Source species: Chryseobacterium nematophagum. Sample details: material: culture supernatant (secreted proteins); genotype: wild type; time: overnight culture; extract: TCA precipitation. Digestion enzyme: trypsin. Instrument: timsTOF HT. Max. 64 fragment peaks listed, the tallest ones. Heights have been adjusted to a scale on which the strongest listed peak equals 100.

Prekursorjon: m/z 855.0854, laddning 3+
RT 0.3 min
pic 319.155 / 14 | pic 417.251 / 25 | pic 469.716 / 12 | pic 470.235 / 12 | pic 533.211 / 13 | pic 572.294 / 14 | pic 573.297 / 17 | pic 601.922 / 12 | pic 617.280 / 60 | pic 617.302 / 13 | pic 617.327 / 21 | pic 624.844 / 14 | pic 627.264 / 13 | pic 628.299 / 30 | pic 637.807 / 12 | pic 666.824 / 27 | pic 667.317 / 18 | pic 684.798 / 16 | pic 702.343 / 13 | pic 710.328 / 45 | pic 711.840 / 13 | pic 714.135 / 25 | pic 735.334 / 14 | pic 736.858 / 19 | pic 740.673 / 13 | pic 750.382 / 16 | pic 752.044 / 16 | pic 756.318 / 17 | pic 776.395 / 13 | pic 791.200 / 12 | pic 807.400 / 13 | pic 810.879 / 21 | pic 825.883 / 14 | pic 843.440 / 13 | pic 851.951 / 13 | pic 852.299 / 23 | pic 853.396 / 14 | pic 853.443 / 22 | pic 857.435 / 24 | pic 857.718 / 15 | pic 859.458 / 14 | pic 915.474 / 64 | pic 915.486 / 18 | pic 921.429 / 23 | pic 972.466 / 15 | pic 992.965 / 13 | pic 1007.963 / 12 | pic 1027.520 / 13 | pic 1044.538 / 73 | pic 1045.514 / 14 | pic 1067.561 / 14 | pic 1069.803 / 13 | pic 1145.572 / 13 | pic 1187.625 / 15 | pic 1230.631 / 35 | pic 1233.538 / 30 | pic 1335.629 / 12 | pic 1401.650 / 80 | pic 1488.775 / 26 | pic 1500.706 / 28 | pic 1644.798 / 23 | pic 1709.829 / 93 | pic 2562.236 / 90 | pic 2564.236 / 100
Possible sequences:
1. YDSVHGIFQGEVSVEGNDLVVNGK at M+1 | medium
Measured neutral mass: 2562.234 Da (M+1 peak)
Ions assigned: 417.251 y4, 572.294 y11^2+, 617.280 b11^2+, 666.824 b12^2+, 710.328 b13^2+, 915.486 y9, 1027.520 y10-17, 1044.538 y10, 1230.631 y12, 1233.538 b11, 1401.650 b13-18, 1500.706 b14-18, 2562.236 precursor